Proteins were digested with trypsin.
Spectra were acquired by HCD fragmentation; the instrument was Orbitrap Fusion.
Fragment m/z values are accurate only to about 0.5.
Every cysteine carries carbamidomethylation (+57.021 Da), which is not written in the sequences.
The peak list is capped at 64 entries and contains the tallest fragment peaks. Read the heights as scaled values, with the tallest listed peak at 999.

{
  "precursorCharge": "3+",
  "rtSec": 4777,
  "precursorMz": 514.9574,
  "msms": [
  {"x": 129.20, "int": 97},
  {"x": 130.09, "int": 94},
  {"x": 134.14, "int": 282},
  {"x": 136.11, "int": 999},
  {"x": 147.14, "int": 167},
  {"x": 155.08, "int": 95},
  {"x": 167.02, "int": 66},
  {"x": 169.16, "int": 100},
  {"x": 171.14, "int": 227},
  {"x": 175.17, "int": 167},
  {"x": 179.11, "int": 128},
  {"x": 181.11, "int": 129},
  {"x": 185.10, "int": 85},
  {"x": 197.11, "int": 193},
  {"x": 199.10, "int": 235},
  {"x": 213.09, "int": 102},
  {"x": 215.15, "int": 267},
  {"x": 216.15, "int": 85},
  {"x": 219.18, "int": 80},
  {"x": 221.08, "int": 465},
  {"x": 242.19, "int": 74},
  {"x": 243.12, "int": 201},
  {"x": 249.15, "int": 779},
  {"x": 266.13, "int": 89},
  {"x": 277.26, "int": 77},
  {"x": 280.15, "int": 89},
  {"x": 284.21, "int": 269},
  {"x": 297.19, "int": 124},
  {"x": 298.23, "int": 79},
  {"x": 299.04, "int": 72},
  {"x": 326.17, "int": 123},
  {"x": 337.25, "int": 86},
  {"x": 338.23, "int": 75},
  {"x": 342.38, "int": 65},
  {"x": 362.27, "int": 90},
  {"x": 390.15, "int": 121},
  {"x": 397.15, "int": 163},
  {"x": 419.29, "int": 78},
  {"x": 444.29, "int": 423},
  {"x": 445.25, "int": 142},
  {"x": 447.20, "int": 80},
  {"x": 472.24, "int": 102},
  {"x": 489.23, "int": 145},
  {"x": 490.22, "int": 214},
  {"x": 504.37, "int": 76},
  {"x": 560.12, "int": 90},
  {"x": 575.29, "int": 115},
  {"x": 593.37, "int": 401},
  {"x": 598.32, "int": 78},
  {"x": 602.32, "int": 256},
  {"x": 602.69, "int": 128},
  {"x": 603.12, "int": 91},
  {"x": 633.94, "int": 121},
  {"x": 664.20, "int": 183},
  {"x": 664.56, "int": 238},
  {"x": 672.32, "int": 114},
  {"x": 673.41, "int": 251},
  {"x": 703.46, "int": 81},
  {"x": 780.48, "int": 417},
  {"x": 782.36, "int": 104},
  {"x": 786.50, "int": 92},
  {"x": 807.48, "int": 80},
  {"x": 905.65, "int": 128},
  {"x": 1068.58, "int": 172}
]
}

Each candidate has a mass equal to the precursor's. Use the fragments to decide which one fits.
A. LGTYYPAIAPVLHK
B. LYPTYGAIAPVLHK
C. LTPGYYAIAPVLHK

B, namely LYPTYGAIAPVLHK.

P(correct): 99%
Annotation: 136.11 is imm. Y, 249.15 is a2, 593.37 is y5, 284.21 is y2, 199.10 is y3²⁺, 1068.58 is y10, 147.14 is y1, 397.15 is y3, 905.65 is y9, 297.19 is y5²⁺, 633.94 is y12²⁺, 266.13 is y2-H2O, 447.20 is a4, 277.26 is b2